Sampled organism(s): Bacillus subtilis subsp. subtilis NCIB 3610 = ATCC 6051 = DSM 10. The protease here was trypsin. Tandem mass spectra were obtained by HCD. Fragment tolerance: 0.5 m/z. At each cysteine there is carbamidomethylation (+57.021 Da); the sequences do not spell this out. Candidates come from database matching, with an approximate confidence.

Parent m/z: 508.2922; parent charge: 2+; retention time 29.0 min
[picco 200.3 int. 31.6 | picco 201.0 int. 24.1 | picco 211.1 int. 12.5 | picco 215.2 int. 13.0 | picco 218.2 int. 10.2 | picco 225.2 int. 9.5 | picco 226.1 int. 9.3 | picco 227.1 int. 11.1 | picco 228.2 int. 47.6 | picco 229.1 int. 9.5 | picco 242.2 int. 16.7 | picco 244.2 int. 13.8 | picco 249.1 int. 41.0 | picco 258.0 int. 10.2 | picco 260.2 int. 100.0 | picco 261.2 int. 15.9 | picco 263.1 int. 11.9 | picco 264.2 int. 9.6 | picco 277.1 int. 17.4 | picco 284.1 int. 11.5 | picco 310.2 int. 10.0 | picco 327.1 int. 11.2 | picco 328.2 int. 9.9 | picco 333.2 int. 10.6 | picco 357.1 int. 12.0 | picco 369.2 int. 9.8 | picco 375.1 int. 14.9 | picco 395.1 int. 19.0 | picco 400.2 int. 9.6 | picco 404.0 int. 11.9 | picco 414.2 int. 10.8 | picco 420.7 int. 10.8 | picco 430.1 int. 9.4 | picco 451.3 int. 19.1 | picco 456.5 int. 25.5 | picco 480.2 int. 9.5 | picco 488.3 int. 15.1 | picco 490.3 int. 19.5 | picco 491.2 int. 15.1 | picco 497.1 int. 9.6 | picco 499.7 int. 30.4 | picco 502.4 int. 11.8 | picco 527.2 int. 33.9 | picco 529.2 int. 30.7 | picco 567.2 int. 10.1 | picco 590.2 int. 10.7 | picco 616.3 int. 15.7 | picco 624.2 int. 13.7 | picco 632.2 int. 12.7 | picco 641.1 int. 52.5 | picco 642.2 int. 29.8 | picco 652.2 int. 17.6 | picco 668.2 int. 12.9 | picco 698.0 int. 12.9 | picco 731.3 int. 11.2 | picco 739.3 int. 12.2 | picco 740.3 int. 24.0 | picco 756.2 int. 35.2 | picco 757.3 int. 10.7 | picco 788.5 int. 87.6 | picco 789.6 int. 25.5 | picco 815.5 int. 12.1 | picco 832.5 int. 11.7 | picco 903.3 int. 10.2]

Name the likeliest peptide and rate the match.
NLGDKLDLK
Conf.: 99%

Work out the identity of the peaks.
200.3 [a2], 211.1 [b2-NH3], 228.2 [b2], 242.2 [y2-H2O], 260.2 [y2], 375.1 [y3], 400.2 [b4], 451.3 [y8++], 488.3 [y4], 499.7 [precursor-H2O++], 616.3 [y5], 624.2 [b6-NH3], 641.1 [b6], 731.3 [y6], 739.3 [b7-NH3], 756.2 [b7], 757.3 [b7 isotope], 788.5 [y7], 789.6 [y7 isotope]

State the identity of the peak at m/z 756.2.
Ion: b7. m/z: 756.2. Corresponds to the first 7 residues (NLGDKLD), charge 1+.

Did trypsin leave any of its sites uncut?
1; cleavage was missed after K5.

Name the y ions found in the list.
y2, y3, y4, y5, y6, y7 and y8.